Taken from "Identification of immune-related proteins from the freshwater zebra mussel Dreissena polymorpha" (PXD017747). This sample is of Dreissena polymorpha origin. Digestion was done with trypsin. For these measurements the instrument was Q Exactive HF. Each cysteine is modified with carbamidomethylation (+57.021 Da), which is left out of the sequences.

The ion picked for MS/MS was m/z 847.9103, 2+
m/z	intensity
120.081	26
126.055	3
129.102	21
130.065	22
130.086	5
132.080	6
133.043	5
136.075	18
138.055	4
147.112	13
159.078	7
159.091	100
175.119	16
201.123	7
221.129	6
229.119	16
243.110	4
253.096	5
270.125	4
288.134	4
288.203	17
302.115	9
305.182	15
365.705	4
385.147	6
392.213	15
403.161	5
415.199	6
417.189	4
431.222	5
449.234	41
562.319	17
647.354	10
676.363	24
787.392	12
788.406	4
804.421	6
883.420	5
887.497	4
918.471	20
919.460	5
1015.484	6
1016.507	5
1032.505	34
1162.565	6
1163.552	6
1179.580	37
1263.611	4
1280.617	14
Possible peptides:
1. IDWTFNNQNLGSGTK: 0.99
Elemental formula: C74H111N21O25
Theoretical neutral mass: 1693.8060 Da
Mass error: +0.0 ppm
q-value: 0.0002
From protein: Ig-like domain-containing protein (DPMN_071256, A0A9D3Z289)
Ions assigned: imm. F 120.081; y1-H2O 129.102; y1-NH3 130.086; y1 147.112; internal GT 159.078; imm. W 159.091; a2 201.123; b2 229.119; internal NQ 243.110; internal WT-H2O 270.125; internal WT 288.134; internal DW 302.115; y3 305.182; y4 392.213; internal DWT 403.161; b3 415.199; y5-H2O 431.222; y5 449.234; y6 562.319; y7 676.363; y8-NH3 787.392; y8 804.421; y9 918.471; y10-NH3 1015.484; y10 1032.505; y11 1179.580; y12-NH3 1263.611; y12 1280.617